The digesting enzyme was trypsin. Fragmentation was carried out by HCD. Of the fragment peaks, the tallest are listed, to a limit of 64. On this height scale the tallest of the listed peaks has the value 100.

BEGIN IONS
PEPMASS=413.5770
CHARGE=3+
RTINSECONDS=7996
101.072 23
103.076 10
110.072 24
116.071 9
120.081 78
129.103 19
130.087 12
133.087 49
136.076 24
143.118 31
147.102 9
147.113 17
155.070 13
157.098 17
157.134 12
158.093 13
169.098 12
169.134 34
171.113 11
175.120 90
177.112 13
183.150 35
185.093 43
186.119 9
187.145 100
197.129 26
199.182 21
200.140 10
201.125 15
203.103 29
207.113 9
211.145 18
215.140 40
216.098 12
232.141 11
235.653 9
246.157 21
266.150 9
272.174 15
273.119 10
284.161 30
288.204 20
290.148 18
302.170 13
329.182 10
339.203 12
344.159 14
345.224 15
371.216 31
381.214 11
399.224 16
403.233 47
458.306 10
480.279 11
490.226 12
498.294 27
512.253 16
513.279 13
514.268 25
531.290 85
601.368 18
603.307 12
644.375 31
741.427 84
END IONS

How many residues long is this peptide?
11 residues long.

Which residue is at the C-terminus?
R, that is, arginine.

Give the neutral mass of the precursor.
The value is 1237.709 Da, the product of (m/z − 1.00728) and 3.

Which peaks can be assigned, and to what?
175.120 = y(1) +R, 290.148 = y(2) +D, 403.233 = y(3) +L, 531.290 = y(4) +Q, 266.150 = y(4)^2+, 644.375 = y(5) +L, 741.427 = y(6) +P, 371.216 = y(6)^2+, 215.140 = b(2) +TL, 302.170 = b(3) +S, 399.224 = b(4) +P, 498.294 = b(5) +V, 158.093 = y(1)-17, 273.119 = y(2)-17, 513.279 = y(4)-18, 514.268 = y(4)-17, 197.129 = b(2)-18, 284.161 = b(3)-18, 381.214 = b(4)-18, 480.279 = b(5)-18, 187.145 = a(2), 157.098 = internal-SP-28, 183.150 = internal-PL-28, 185.093 = internal-SP, 201.125 = internal-LS, 211.145 = internal-PL, 339.203 = internal-PLQ, 101.072 = Q immonium

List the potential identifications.
TLSPVPLQLDR (confidence 0.99)